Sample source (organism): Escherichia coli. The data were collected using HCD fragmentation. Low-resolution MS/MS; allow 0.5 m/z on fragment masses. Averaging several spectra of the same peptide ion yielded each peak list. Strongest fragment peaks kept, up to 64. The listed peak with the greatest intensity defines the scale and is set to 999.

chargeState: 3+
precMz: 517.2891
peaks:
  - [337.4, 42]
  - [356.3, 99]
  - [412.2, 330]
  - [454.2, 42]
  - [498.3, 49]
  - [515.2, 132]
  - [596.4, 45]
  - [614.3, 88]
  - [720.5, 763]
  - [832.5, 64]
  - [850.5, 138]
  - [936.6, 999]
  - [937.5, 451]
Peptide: ADAATAISELNAL[+6.0201]GVK
Match confidence: low, 60%
Annotated peaks: 412.2 b5-H2O+, 596.4 b7-H2O+, 614.3 b7+, 720.5 y7+, 832.5 y8-NH3+, 936.6 y9+, 937.5 y9+ M+1